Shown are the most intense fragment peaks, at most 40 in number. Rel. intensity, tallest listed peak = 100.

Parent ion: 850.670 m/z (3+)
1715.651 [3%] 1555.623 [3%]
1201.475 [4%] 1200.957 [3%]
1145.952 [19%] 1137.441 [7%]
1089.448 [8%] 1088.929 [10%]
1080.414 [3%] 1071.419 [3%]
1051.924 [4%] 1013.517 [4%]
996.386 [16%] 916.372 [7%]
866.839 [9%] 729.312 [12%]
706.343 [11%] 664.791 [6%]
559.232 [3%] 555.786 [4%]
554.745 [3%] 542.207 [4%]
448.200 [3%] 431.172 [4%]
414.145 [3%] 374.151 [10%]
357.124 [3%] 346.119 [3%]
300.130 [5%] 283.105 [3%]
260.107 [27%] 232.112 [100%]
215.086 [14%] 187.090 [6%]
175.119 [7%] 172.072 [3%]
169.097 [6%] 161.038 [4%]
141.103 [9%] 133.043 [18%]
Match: C(cam)VNGQC(cam)VC(cam)DEGYTGEDC(cam)SQRR (99%)
PTMs: carbamidomethylation on C1, carbamidomethylation on C6, carbamidomethylation on C8 and carbamidomethylation on C17; Formula: C96H152N34O40S4; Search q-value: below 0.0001; Protein match: Tenascin (Tnc, Q80YX1)
Peaks accounted for:
1715.651 [3%] [y14-NH3] 1555.623 [3%] [y13-NH3]
1201.475 [4%] [n/a] 1200.957 [3%] [n/a]
1145.952 [19%] [y19++] 1137.441 [7%] [y19-NH3++]
1089.448 [8%] [n/a] 1088.929 [10%] [y18++]
1080.414 [3%] [y18-NH3++] 1071.419 [3%] [n/a]
1051.924 [4%] [n/a] 1013.517 [4%] [n/a]
996.386 [16%] [y16++] 916.372 [7%] [y15++]
866.839 [9%] [y14++] 729.312 [12%] [y12++]
706.343 [11%] [y5] 664.791 [6%] [y11++]
559.232 [3%] [b5] 555.786 [4%] [n/a]
554.745 [3%] [y9++] 542.207 [4%] [b5-NH3]
448.200 [3%] [n/a] 431.172 [4%] [b4]
414.145 [3%] [b4-NH3] 374.151 [10%] [b3]
357.124 [3%] [b3-NH3] 346.119 [3%] [int(GQC(cam))]
300.130 [5%] [int(NGQ)] 283.105 [3%] [n/a]
260.107 [27%] [b2] 232.112 [100%] [a2]
215.086 [14%] [n/a] 187.090 [6%] [n/a]
175.119 [7%] [y1] 172.072 [3%] [int(NG)]
169.097 [6%] [n/a] 161.038 [4%] [n/a]
141.103 [9%] [n/a] 133.043 [18%] [a1]

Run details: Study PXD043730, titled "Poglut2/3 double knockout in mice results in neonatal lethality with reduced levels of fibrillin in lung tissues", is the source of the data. The sample comes from Mus musculus. The peptides come from proteins digested with trypsin. Which instrument and fragmentation? Q Exactive and HCD.